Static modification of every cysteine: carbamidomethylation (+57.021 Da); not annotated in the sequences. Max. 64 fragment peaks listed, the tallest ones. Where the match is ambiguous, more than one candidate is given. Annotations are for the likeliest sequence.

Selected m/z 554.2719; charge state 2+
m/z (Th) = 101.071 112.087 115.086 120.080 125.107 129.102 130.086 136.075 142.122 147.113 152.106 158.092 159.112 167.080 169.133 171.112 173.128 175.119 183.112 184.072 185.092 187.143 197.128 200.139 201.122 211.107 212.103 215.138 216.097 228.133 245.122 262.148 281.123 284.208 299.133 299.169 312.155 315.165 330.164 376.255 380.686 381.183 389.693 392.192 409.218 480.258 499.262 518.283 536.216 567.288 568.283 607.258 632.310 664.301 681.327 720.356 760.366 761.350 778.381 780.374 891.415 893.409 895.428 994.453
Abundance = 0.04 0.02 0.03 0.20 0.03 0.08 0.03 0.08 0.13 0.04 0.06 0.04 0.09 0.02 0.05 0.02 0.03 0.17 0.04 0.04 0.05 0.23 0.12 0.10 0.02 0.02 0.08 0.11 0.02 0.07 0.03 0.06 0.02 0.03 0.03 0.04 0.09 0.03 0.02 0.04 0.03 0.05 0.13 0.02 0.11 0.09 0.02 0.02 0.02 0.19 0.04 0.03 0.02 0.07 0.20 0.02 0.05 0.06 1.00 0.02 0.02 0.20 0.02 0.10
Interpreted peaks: 112.087 [imm(R-NH3)], 120.080 [imm(F)], 158.092 [y1-NH3], 175.119 [y1], 187.143 [a2], 197.128 [b2-H2O], 212.103 [PN internal], 215.138 [b2], 245.122 [y2-NH3], 262.148 [y2], 281.123 [PNS-H2O internal], 299.133 [PNS internal], 312.155 [b3-H2O], 330.164 [b3], 380.686 [y7-H2O^2], 381.183 [y7-NH3^2], 389.693 [y7^2], 392.192 [y3-NH3], 409.218 [y3], 480.258 [y4], 567.288 [y5], 664.301 [y6-NH3], 681.327 [y6], 760.366 [y7-H2O], 761.350 [y7-NH3], 778.381 [y7], 893.409 [y8], 994.453 [y9]
Match: LTDPNSAFSR (prob. 0.99)
Modifications: none | Calculated monoisotopic mass: 1106.5356 Da | Share of listed intensity explained: 71% | From protein: Mucin-5B (MUC5B, Q9HC84) | Location: 625-634 | Taxon: Homo sapiens | Precursor neutral mass: 1106.529 Da | Stretches of unproven order: none

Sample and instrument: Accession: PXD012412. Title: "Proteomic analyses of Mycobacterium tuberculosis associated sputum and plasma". Species listed for the study: Mycobacterium tuberculosis and Homo sapiens. The sample: extract: FASP tryptic digest. The proteins underwent trypsin digestion. Instrument and fragmentation method: Q Exactive, HCD.